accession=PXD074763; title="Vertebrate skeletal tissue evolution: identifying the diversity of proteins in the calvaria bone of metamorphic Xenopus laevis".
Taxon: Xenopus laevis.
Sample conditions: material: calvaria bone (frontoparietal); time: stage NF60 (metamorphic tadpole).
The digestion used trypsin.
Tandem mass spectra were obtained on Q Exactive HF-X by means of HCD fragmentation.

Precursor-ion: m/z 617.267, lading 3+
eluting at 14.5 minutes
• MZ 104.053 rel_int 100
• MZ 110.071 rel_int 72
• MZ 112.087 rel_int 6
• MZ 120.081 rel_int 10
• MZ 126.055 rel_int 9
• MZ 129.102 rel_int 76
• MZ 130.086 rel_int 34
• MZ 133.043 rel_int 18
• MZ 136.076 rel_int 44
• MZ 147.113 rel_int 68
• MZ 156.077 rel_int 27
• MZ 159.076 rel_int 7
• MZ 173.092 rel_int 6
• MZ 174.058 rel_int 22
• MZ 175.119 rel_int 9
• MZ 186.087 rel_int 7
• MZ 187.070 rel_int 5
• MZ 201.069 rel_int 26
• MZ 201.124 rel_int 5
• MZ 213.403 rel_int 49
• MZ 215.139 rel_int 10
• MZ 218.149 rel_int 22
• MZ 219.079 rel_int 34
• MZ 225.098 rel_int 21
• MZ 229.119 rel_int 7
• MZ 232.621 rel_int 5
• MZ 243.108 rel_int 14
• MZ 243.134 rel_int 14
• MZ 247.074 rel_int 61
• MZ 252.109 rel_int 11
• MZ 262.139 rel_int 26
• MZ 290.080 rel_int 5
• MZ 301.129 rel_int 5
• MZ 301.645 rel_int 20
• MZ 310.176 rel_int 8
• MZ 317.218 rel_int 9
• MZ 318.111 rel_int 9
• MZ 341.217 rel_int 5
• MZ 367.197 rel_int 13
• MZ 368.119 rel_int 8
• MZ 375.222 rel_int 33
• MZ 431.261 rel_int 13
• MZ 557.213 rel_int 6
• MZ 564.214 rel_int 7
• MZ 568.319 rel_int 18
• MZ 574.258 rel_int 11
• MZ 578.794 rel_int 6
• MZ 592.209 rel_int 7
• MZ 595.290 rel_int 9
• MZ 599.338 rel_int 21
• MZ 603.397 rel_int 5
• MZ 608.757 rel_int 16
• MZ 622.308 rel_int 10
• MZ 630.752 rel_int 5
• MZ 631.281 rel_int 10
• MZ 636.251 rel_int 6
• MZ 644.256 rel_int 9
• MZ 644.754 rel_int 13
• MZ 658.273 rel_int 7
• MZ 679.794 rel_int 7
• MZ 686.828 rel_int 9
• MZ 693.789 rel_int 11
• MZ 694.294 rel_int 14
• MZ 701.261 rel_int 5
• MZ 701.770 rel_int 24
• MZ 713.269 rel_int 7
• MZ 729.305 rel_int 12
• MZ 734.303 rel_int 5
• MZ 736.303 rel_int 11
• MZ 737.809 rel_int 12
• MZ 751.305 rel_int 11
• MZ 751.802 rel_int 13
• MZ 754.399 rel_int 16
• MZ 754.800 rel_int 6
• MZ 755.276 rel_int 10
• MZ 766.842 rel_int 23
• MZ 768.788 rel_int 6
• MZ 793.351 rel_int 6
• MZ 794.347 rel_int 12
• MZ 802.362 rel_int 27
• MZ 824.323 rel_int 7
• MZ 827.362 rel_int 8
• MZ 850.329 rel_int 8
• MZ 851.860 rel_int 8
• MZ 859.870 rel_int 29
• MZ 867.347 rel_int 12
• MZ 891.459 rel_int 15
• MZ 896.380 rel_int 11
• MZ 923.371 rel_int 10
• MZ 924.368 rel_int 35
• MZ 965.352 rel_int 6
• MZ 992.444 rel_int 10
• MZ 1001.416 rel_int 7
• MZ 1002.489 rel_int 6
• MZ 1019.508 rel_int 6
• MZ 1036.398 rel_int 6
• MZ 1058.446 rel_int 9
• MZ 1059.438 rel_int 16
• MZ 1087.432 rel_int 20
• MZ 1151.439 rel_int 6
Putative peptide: MDAC(cam)ESHQHWHNVAK (prob. 99%)
Modified residues: carbamidomethylation on C4
Formula: C77H112N26O24S2
Calculated monoisotopic mass: 1848.7784 Da
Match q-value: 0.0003
Neutral mass: 1848.779 Da
Ion assignments:
104.053 immonium M
110.071 immonium H
129.102 y1-H2O
130.086 y1-NH3
133.043 immonium C(cam)
147.113 y1
201.124 y2-NH3
218.149 y2
219.079 a2
247.074 b2
317.218 y3
318.111 b3
431.261 y4
568.319 y5
578.794 y9++
622.308 y10++
686.828 y11++
701.261 b11-H2O++
754.399 y6
766.842 y12++
793.351 y13-H2O++
802.362 y13++
859.870 y14++
891.459 y7
1002.489 y8-NH3
1019.508 y8